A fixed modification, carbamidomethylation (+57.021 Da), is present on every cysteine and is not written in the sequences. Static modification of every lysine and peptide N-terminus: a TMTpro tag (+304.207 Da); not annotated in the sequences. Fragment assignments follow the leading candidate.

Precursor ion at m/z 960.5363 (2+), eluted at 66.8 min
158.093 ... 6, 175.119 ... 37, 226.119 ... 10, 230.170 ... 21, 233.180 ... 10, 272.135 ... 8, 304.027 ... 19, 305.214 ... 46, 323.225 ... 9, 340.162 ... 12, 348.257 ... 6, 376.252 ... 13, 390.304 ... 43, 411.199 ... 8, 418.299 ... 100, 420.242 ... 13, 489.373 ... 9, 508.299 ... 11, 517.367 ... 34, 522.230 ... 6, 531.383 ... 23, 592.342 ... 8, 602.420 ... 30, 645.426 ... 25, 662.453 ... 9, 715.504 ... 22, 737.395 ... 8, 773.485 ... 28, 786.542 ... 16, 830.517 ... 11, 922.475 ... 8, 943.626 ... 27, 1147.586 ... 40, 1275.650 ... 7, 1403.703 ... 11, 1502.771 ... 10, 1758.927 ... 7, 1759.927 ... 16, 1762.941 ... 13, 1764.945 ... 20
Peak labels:
- y1, 175.119
- y6, 737.395
- y8, 922.475
- y10, 1147.586
- y11, 1275.650
- y12, 1403.703
- y13, 1502.771
- b1, 418.299
- b2, 517.367
- b3, 645.426
- b4, 773.485
- y1-NH3, 158.093
- y2-NH3, 272.135
- a1, 390.304
- a2, 489.373
- internal QP, 226.119
- internal PQN, 340.162
- internal PQNA, 411.199
- whole tag, 305.214
Interpretation: LVQQPQNASTFINR (prob. 0.99)
Mods: only the fixed ones
Theoretical neutral mass: 1919.0549 Da
Precursor error: +1.6 ppm
Intensity explained: 59%
Neutral mass: 1919.058 Da
Residues the ladder does not order: P5-Q6, N7-A8, S9-N13

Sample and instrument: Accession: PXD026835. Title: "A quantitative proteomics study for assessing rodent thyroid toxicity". The sample originates from Rattus norvegicus. Sample conditions: strain: Wistar (RjHan:WI), male; material: liver; fraction: 1. Proteins were proteolysed with trypsin. Run on Q Exactive HF, fragmented with HCD.